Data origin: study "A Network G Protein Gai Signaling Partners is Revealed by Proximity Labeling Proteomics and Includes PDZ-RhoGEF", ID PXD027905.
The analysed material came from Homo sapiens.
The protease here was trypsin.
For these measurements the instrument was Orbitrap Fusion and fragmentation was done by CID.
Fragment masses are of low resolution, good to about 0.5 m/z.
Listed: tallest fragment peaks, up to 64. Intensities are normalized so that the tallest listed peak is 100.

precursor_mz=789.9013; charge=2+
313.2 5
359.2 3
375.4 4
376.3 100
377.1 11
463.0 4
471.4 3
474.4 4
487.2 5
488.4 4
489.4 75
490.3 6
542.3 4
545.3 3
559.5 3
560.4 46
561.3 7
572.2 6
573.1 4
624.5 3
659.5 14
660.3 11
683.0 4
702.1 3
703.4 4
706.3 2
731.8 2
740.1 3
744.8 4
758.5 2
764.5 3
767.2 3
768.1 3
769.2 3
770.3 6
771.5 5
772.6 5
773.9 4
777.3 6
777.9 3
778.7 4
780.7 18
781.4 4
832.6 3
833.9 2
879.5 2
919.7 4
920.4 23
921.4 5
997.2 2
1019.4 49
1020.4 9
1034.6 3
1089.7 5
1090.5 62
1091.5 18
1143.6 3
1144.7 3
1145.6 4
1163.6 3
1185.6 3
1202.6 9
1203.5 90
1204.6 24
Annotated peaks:
376.3 → y1
489.4 → y2
560.4 → y3
659.5 → y4
919.7 → y6
1034.6 → y7
1163.6 → y8
703.4 → y10^2
545.3 → b4
660.3 → b5
920.4 → b7
1019.4 → b8
1090.5 → b9
1203.5 → b10
471.4 → y2-H2O
1145.6 → y8-H2O
1185.6 → b10-H2O
780.7 → prec-H2O^2
377.1 → y1 13C
490.3 → y2 13C
561.3 → y3 13C
921.4 → b7 13C
1020.4 → b8 13C
1091.5 → b9 13C
1204.6 → b10 13C
Peptide candidates:
#1 (ac)-MLEEDMEVAIK(tmt) (prob. 99%)
Modifications: acetylation on the N-terminus and a TMT 6/10/11-plex tag on K11
Formula: C65[13C]4H116N13[15N]O23S2
Calculated monoisotopic mass: 1577.7884 Da
Precursor mass error: -0.2 ppm
Intensity explained: 80%
Cleavages seen: 8 of 10
Organism: Homo sapiens